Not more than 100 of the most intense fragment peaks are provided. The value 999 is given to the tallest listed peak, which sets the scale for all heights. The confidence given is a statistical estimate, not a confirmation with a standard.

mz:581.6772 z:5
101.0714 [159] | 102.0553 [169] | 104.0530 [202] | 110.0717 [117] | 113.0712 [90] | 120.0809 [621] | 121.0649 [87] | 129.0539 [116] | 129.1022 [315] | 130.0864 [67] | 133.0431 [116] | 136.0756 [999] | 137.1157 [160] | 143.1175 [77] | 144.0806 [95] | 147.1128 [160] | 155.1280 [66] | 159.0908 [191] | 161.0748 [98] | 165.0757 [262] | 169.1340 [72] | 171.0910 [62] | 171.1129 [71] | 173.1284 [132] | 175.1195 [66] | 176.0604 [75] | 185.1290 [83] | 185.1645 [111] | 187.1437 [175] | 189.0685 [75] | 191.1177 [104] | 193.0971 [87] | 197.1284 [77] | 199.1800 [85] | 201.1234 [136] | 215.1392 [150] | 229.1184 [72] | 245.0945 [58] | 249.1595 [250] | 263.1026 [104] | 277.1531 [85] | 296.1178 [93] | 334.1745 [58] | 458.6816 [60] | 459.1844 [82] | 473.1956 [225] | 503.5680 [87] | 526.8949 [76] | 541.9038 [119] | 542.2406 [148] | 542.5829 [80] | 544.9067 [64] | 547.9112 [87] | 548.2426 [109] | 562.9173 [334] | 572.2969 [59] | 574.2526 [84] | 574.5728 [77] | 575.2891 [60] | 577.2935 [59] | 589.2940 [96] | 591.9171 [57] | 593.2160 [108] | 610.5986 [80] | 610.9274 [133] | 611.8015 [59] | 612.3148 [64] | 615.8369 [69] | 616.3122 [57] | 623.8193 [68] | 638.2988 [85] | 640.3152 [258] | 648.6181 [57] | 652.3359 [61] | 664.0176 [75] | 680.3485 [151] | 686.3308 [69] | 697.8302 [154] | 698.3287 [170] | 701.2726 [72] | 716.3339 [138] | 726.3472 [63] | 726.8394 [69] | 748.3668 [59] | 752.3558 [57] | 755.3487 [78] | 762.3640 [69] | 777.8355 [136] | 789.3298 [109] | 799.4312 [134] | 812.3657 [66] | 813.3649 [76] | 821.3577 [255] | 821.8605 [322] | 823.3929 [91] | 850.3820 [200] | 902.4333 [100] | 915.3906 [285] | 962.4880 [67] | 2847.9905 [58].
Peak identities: 638.2988 y4, 850.3820 y6 +PD, 611.8015 y9^2+ +PFK, 640.3152 y10^2+ +G, 697.8302 y11^2+ +D, 777.8355 y12^2+ +C[Carbamidomethyl], 821.3577 y13^2+ +S, 547.9112 y13^3+, 915.3906 y15^2+ +GM, 610.5986 y15^3+, 215.1392 b2 +LT, 799.4312 b7, 962.4880 b8 +Y, 813.3649 b14^2+, 812.3657 y13-18^2+, 197.1284 b2-18, 623.8193 b11-17^2+, 187.1437 a2, 726.8394 parent^4+, 334.1745 internal YLG, 101.0714 imm Q, 102.0553 imm E, 104.0530 imm M, 110.0717 imm H, 120.0809 imm F, 133.0431 imm C(cam), 136.0756 imm Y, 548.2426 y13^3+ isotope, 610.9274 y15^3+ isotope, 698.3287 y11^2+ isotope, 821.8605 y13^2+ isotope
Peptide call: LTEKQAQYLGMSC[Carbamidomethyl]DGPFKPDHYRY
Confidence in the match: 0.90
Could also be: -
PTMs: carbamidomethylation on C13; Chemical formula: C129H190N34O39S2; Calculated monoisotopic mass: 2903.3371 Da; Intensity explained: 45%; Bonds covered: 11 of 23; Taxon: Homo sapiens; Precursor neutral mass: 2903.350 Da

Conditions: Biological source: Homo sapiens. The sample: material: prostate tissue (FFPE radical prostatectomy); extract: whole cell protein extract, SAX fractionated; method: Super-SILAC spike-in reference, Q Exactive. Peptide fragmentation: HCD.